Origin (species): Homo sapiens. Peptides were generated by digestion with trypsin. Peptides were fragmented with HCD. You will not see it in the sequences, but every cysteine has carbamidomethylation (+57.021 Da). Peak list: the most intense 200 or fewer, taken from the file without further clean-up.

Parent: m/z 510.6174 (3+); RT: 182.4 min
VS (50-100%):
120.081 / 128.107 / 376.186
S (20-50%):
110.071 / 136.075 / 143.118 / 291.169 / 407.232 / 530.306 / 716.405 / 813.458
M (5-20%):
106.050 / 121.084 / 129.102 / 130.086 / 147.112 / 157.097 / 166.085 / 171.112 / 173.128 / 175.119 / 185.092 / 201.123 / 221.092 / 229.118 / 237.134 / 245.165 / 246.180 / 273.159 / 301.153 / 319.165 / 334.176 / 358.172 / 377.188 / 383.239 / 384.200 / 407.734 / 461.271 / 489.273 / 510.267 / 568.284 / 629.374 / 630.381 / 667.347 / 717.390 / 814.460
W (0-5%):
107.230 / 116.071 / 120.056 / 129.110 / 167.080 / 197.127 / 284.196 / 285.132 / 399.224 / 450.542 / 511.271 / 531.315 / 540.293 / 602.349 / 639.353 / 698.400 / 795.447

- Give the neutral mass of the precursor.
  1528.830 Da, which is the difference m/z − 1.00728 multiplied by 3.

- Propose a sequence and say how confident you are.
  [Acetyl]-LYGLLDPSVFHVK (confidence 0.99)

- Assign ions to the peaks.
  147.112 -> y1; 246.180 -> y2; 383.239 -> y3; 530.306 -> y4; 629.374 -> y5; 716.405 -> y6; 813.458 -> y7; 407.232 -> y7++; 319.165 -> b2; 376.186 -> b3; 489.273 -> b4; 602.349 -> b5; 129.102 -> y1-H2O; 130.086 -> y1-NH3; 698.400 -> y6-H2O; 795.447 -> y7-H2O; 301.153 -> b2-H2O; 358.172 -> b3-H2O; 128.107 -> a1; 291.169 -> a2; 461.271 -> a4; 143.118 -> int GL-CO; 157.097 -> int PS-CO; 167.080 -> int PS-H2O; 171.112 -> int GL; 185.092 -> int PS; 201.123 -> int LD-CO; 221.092 -> int YG; 229.118 -> int LD; 237.134 -> int HV; 284.196 -> int GLL; 285.132 -> int FH; 334.176 -> int YGL; 384.200 -> int VFH; 399.224 -> int GLLD; 568.284 -> int PSVFH; 110.071 -> immonium H; 120.081 -> immonium F; 136.075 -> immonium Y; 121.084 -> immonium F M+1; 129.110 -> a1 M+1; 377.188 -> b3 M+1; 407.734 -> y7++ M+1; 630.381 -> y5 M+1; 814.460 -> y7 M+1

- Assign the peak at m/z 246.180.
  The identity of the m/z 246.180 peak is y2: the last 2 residues (VK), charge 1+.

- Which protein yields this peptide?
  Nucleolar complex protein 4 homolog (NOC4L, Q9BVI4), residues 330 to 342.

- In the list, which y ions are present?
  y1, y2, y3, y4, y5, y6 and y7.

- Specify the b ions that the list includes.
  b2, b3, b4 and b5.